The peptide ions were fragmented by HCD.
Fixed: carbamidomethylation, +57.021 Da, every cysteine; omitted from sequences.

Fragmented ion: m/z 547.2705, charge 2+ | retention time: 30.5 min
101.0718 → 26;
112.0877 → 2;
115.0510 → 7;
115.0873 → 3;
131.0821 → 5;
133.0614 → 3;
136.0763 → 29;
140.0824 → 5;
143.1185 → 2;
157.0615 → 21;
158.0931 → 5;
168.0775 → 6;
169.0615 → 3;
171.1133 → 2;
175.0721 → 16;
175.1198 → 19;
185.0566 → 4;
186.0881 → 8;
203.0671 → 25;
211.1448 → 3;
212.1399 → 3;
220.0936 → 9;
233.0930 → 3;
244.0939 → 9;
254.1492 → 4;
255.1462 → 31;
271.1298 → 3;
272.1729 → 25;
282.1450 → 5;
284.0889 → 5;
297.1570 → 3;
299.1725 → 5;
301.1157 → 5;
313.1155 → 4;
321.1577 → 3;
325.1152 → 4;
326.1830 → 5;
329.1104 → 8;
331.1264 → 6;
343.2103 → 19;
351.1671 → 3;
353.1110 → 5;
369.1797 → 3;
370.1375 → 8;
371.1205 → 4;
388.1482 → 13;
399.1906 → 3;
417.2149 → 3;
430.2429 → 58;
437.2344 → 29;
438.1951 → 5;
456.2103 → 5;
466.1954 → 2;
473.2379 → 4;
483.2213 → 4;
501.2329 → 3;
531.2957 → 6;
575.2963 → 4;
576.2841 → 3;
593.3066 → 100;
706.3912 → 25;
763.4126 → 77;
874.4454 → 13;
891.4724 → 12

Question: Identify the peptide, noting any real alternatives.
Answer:
* SDQGLYSAPR: high

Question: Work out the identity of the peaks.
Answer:
ion	m/z
y5	593.31
y7	763.41
y4	430.24
y2-NH3	255.15
imm(Y)	136.08
y8-H2O²⁺	437.23
imm(Q)	101.07
y6	706.39
y2	272.17
b2	203.07
y1	175.12
y3	343.21
a2	175.07
y8-NH3	874.45
b4	388.15
y8	891.47
internal DQ	244.09
internal QG	186.09
b4-H2O	370.14
b3	331.13
internal DQG	301.12
internal QGL	299.17
y1-NH3	158.09
y3-NH3	326.18
b3-H2O	313.12
a5	473.24
y5-H2O	575.30
b5-H2O	483.22
b2-H2O	185.06
b4-NH3	371.12
y5²⁺	297.16
b5	501.23
y5-NH3	576.28
imm(R-NH3)	112.09
internal GL	171.11
internal GL-CO	143.12

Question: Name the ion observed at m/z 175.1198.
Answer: The peak at m/z 175.1198 is assigned to y1, which represents the last residue (R), charge 1+.

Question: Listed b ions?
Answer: b2, b3, b4 and b5.

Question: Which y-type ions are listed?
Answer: y1, y2, y3, y4, y5, y6, y7 and y8.

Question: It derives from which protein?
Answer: 3-mercaptopyruvate sulfurtransferase (MPST, P25325), residues 103 to 112.